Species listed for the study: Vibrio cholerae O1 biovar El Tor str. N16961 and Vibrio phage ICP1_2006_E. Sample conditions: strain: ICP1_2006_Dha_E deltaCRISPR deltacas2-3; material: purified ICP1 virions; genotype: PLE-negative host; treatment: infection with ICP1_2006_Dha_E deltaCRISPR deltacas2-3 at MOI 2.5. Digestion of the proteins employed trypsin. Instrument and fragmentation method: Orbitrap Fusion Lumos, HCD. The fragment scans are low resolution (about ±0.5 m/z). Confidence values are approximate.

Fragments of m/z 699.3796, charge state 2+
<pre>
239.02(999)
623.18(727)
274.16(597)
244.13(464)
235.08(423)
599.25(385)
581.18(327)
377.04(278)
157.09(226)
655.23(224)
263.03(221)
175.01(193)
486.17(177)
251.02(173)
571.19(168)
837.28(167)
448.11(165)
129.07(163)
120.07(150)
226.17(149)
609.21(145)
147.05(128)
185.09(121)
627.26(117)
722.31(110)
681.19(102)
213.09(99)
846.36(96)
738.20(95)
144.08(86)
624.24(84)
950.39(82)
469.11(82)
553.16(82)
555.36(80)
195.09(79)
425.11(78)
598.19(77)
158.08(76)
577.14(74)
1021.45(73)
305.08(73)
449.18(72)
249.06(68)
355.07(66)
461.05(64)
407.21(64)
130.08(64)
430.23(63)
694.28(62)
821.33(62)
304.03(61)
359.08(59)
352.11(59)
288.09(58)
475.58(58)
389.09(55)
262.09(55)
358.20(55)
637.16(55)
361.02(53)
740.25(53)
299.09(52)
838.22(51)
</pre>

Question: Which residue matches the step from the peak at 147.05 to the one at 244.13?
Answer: With a residue mass of 97.05, proline (P) matches the gap of 97.08.

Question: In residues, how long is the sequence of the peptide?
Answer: Residue count: 13.

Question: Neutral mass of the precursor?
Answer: 1396.745 Da, obtained as 2 × (m/z − 1.00728).

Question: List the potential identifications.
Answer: ALTEHGIVFGEPK (0.99)

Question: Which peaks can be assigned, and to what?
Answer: {"147.05": "y1", "244.13": "y2", "430.23": "y4", "577.14": "y5", "846.36": "y8", "185.09": "b2", "609.21": "b6", "722.31": "b7", "821.33": "b8", "129.07": "y1-H2O", "226.17": "y2-H2O", "355.07": "y3-H2O", "950.39": "b9-H2O", "157.09": "a2", "120.07": "immonium F"}